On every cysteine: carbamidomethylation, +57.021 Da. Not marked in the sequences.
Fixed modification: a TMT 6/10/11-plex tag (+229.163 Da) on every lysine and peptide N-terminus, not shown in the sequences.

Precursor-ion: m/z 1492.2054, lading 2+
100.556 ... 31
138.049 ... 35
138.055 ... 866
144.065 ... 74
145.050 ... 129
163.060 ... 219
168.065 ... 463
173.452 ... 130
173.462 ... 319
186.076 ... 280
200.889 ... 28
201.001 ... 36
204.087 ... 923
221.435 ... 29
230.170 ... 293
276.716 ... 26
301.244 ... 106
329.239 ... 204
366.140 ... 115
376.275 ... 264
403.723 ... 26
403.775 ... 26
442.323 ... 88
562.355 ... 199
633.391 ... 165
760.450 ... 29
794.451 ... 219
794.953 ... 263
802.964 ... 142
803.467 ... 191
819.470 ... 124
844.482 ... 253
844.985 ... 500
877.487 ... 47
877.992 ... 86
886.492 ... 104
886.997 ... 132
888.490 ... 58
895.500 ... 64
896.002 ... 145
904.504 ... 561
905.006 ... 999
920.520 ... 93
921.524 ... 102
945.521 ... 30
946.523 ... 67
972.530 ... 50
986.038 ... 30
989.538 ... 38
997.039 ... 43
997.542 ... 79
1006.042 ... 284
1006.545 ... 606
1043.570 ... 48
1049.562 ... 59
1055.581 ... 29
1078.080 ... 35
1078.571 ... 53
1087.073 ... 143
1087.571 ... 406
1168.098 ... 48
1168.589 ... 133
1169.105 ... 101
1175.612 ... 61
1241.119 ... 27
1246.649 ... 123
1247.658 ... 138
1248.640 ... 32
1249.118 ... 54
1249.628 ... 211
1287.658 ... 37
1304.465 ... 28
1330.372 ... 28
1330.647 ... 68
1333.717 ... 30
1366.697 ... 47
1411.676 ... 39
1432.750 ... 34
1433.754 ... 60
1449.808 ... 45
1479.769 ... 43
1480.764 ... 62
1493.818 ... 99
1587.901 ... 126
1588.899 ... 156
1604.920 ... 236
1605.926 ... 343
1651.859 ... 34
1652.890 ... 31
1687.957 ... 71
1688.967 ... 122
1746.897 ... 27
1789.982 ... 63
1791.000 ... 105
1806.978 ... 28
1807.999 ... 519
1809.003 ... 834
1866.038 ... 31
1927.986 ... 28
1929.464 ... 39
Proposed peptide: VIN[Glycan:HexNAc2Hex6]ETWAWK (90%)
Modifications: an N-glycan of composition HexNAc2Hex6 on N3
Monoisotopic mass: 2982.3885 Da
Mass error: +2.6 ppm
Explained intensity: 61%
Bond coverage: 8 of 8
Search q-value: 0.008
Protein: Hypoxia up-regulated protein 1 (HYOU1, Q9Y4L1)
Position in protein: 860-868
Protein's organism: Homo sapiens
Precursor neutral mass: 2982.396 Da
Order not shown by the fragments: none
Interpreted peaks: {"Y1^2 iso1": 905.01, "ox HexNAc": 204.09, "ox HexNAc fragment": 138.06, "Y1 iso1": 1809.00, "Y2^2 iso1": 1006.55, "Y1^2": 904.50, "Y1": 1808.00, "ox HexNAc-2H2O": 168.07, "Y0 iso1": 1605.93, "tag ion": 230.17, "Y2^2": 1006.04, "ox HexNAc-H2O": 186.08, "y1": 376.28, "Y0": 1604.92, "b1": 329.24, "y2": 562.36, "Y0^2 iso1": 803.47, "y3": 633.39, "Y3^2": 1087.07, "Y0^2": 802.96, "y4": 819.47, "ox HexHexNAc": 366.14, "a1": 301.24, "y5 iso1": 921.52, "y5": 920.52, "b2": 442.32, "ox HexNAc fragment": 144.07, "y6": 1049.56, "Y5^2": 1249.12, "b6": 972.53, "Y4^2": 1168.10, "b7": 1043.57}

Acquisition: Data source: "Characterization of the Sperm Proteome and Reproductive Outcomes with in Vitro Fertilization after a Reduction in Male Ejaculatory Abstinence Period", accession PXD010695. Species of origin: Homo sapiens. Sample details: material: sperm from semen; clinical group: normal. Protein cleavage by trypsin. Acquired on Orbitrap Fusion with HCD.